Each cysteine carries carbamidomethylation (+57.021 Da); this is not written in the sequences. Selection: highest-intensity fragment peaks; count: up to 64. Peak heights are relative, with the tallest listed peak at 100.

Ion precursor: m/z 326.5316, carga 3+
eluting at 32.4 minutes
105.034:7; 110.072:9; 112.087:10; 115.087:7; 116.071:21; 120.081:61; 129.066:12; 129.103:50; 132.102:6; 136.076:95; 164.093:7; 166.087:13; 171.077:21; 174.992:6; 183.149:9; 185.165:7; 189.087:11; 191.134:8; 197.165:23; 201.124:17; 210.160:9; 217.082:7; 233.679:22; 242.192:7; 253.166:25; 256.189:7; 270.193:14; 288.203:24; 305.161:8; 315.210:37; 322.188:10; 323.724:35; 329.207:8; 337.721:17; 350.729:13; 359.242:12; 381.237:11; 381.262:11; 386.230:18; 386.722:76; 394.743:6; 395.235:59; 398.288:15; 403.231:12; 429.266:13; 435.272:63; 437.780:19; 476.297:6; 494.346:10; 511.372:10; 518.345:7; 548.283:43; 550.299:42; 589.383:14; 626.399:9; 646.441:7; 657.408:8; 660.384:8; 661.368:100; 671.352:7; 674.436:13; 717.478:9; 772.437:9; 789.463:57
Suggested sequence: KIRIYDLG
Conf.: 99%
Calculated monoisotopic mass: 976.5706 Da
Precursor error: +2.5 ppm
Share of listed intensity explained: 37%
Cleavages seen: 4 of 7
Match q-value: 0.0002
Fragment assignments: 398.288: b3, 511.372: b4, 256.189: b4^2+, 674.436: b5, 337.721: b5^2+, 789.463: b6, 395.235: b6^2+, 381.262: b3-17, 191.134: b3-17^2+, 494.346: b4-17, 657.408: b5-17, 329.207: b5-17^2+, 772.437: b6-17, 386.230: b6-18^2+, 386.722: b6-17^2+, 646.441: a5, 548.283: RIYD internal, 112.087: imm. R-17, 136.076: imm. Y

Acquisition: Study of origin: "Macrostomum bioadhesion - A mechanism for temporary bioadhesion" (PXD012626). The sample derives from Macrostomum lignano. The sample: strain: DV1; material: tail tissue; extract: deglycosylated. The enzyme used for digestion was Lys-N. Fragmentation was carried out by HCD, with Q Exactive as the instrument.